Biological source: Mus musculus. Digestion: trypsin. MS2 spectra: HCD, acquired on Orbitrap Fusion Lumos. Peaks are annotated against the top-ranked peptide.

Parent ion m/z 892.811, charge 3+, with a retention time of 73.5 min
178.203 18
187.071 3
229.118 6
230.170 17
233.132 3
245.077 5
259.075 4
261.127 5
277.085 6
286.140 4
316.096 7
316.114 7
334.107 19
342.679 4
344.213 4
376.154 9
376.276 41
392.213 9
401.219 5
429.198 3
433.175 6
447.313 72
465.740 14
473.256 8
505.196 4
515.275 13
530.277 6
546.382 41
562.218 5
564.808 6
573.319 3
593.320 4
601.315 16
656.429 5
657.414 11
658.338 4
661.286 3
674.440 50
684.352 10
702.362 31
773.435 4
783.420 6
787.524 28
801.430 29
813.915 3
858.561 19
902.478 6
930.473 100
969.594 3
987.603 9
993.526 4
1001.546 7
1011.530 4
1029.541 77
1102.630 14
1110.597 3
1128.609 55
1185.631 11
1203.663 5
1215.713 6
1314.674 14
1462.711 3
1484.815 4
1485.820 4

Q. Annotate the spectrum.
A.
m/z 376.276: y1
m/z 447.313: y2
m/z 546.382: y3
m/z 674.440: y4
m/z 787.524: y5
m/z 858.561: y6
m/z 987.603: y7
m/z 1102.630: y8
m/z 1215.713: y9
m/z 344.213: b1
m/z 473.256: b2
m/z 530.277: b3
m/z 601.315: b4
m/z 702.362: b5
m/z 801.430: b6
m/z 930.473: b7
m/z 1029.541: b8
m/z 1128.609: b9
m/z 1185.631: b10
m/z 1314.674: b11
m/z 656.429: y4-H2O
m/z 657.414: y4-NH3
m/z 969.594: y7-H2O
m/z 1484.815: y12-CH4SO
m/z 684.352: b5-H2O
m/z 783.420: b6-H2O
m/z 1011.530: b8-H2O
m/z 1110.597: b9-H2O
m/z 573.319: a4
m/z 773.435: a6
m/z 902.478: a7
m/z 1001.546: a8
m/z 187.071: int EG
m/z 229.118: int VE
m/z 233.132: int M[Oxidation]L-CO
m/z 245.077: int DE
m/z 259.075: int EM[Oxidation]-H2O
m/z 261.127: int M[Oxidation]L
m/z 277.085: int EM[Oxidation]
m/z 286.140: int VGE
m/z 316.096: int GEM[Oxidation]-H2O
m/z 316.114: int DEA
m/z 334.107: int GEM[Oxidation]
m/z 376.154: int M[Oxidation]LD
m/z 429.198: int LDEA
m/z 433.175: int VGEM[Oxidation]
m/z 505.196: int EM[Oxidation]LD
m/z 230.170: cleaved tag
m/z 1485.820: y12-CH4SO isotope

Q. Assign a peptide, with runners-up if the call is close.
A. [TMT6plex]-NEGATVEVVGEM[Oxidation]LDEAIQVAK[TMT6plex]
Assignment confidence: 99%
Close rivals: nothing close

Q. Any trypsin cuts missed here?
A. It has none.

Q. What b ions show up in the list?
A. b1, b2, b3, b4, b5, b6, b7, b8, b9, b10 and b11.